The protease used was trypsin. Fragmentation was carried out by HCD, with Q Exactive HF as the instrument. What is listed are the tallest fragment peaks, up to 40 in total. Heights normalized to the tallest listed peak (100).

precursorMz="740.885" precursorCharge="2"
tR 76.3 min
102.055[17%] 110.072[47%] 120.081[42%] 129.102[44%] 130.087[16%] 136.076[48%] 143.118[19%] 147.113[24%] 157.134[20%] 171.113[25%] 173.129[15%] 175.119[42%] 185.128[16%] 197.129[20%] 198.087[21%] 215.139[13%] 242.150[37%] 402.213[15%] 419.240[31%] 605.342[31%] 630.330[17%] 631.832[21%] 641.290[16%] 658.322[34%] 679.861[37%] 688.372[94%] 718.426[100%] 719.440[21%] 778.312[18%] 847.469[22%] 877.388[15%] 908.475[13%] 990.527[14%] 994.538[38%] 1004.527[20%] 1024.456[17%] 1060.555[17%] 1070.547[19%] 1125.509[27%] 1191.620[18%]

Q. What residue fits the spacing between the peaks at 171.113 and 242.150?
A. Observed 71.037, residue mass 71.037, matched to alanine (A).

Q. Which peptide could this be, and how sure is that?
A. [Carbamidomethyl]-IANMFELSVPFR (very likely)

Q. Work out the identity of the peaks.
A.
718.426,y6
120.081,imm F
175.119,y1
994.538,y8
242.150,b2
419.240,y3
605.342,y5
171.113,b1
847.469,y7
143.118,a1
102.055,imm E
402.213,y3-NH3

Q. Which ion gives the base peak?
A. The peak at m/z 718.426 is assigned to y6, which represents the last 6 residues (LSVPFR), charge 1+.

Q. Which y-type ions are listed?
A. y1, y3, y5, y6, y7 and y8.

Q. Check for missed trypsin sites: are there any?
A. There are none.

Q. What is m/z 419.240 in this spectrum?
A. Ion: y3. m/z: 419.240. Corresponds to the last 3 residues (PFR), charge 1+.